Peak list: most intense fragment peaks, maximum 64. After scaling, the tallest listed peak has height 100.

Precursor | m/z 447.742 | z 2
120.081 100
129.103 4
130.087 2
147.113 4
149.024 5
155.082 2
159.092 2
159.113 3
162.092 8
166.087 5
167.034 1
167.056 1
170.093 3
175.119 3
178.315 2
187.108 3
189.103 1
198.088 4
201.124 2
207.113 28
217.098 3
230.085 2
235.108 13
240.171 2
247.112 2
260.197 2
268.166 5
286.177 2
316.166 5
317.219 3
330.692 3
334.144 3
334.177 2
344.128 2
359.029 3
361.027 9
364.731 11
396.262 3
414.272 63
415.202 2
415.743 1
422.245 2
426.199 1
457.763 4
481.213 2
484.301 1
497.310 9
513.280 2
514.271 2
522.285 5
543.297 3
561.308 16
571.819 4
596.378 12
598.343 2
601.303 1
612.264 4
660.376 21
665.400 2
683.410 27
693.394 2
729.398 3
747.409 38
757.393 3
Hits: {"FSVM[Oxidation]PGLK": "99%"}
Modifications: oxidation on M4
Chemical formula: C41H67N9O11S
Calculated mass: 893.4681 Da
Matched intensity: 78%
Backbone bonds with an ion: 7 of 7
From protein: Inter-alpha-trypsin inhibitor heavy chain H4 (ITIH4, Q14624)
Position in protein: 819-826
Observed mass: 893.469 Da
Peaks accounted for: {"y1": 147.11, "y2": 260.20, "y3": 317.22, "y4": 414.27, "y5": 561.31, "y6": 660.38, "y6++": 330.69, "y7": 747.41, "b2": 235.11, "b3": 334.18, "b4": 481.21, "y1-H2O": 129.10, "y1-NH3": 130.09, "y4-H2O": 396.26, "y5-CH4SO": 497.31, "y6-CH4SO": 596.38, "y7-CH4SO": 683.41, "y7-H2O": 729.40, "b2-H2O": 217.10, "b3-H2O": 316.17, "a2": 207.11, "p-CH4SO++": 415.74, "int. PG": 155.08, "int. SV-CO": 159.11, "int. SV": 187.11, "int. VM[Oxidation]": 247.11, "int. PGL": 268.17, "int. SVM[Oxidation]": 334.14, "int. M[Oxidation]PGL": 415.20, "imm. F": 120.08}

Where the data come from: Derived from Homo sapiens. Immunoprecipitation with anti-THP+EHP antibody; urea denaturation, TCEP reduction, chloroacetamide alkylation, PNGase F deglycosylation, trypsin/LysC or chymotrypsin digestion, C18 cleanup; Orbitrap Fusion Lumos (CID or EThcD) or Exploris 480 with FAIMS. The sample: method: Orbitrap Fusion Lumos, trypsin digest, EThcD. The protein sample was treated with trypsin for digestion. Fragment ions were generated by HCD.